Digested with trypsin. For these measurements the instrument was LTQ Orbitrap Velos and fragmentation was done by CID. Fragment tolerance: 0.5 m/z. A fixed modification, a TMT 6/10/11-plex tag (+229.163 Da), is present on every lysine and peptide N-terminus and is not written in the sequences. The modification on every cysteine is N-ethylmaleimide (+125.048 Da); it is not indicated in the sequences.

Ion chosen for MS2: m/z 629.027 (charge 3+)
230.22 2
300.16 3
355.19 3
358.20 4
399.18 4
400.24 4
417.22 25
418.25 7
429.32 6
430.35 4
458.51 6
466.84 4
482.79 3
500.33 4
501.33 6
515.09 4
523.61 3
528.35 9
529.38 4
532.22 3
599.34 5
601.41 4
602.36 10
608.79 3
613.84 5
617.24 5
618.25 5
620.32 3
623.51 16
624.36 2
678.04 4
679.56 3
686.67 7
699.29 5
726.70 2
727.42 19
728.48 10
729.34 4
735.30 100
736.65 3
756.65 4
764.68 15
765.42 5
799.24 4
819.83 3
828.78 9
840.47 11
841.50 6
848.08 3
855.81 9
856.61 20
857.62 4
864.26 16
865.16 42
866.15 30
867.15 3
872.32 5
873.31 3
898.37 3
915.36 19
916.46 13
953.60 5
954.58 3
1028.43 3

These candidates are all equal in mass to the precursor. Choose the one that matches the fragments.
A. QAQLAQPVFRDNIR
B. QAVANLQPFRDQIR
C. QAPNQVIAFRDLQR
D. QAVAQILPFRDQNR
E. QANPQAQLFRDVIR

Answer: D

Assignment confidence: 99%
Fragment assignments: y3 (417.22), y4 (532.22), y7(2+) (466.84), y11(2+) (679.56), y13(2+) (764.68), b1 (358.20), b2 (429.32), b3 (528.35), b5 (727.42), b6 (840.47), b7 (953.60), b11(2+) (735.30), b13(2+) (855.81), y3-H2O (399.18), y7-NH3 (915.36), a3 (500.33), b3 13C (529.38), b5 13C (728.48), b6 13C (841.50), y7-NH3 13C (916.46), b7 13C (954.58)